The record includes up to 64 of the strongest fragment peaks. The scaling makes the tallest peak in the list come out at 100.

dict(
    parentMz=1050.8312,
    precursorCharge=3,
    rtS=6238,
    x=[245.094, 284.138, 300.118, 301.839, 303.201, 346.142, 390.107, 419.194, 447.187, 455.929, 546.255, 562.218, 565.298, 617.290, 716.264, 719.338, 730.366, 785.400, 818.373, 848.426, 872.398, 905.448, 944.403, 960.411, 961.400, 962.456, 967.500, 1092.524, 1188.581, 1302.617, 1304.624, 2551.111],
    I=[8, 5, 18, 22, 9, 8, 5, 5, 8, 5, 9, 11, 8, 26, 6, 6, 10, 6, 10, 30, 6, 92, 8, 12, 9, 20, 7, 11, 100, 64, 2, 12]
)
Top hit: ATTPSDFVAIPM[Oxidation]TTDNGINPWGPWFDGVK
Conf.: low, 60%
Runners-up: anything else (low, 40%)
Measured neutral mass: 3149.472 Da
Peaks accounted for:
m/z 1188.581: y_10
m/z 905.448: y_8
m/z 1302.617: y_11
m/z 848.426: y_7
m/z 617.290: internal PSDFVA
m/z 300.118: internal PSD
m/z 562.218: internal PM[Oxidation]TTD
m/z 546.255: internal PSDFV
m/z 303.201: y_3
m/z 245.094: internal PM[Oxidation]
m/z 565.298: y_5
m/z 447.187: internal PSDF
m/z 346.142: internal PM[Oxidation]T
m/z 284.138: internal PW

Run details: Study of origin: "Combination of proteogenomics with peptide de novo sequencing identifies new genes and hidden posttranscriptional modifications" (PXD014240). The specimen is from Sordaria macrospora. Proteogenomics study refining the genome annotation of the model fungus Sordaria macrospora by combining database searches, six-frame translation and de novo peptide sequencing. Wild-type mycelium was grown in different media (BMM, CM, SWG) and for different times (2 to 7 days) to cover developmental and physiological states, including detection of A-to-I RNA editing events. Recorded for this sample: strain: R19027 (wild type); genotype: wild type; genome: PRJNA391581; material: mycelium; time: 7 days; medium: BMM liquid medium; method: trypsin digestion, pH 8. The peptides come from proteins digested with trypsin.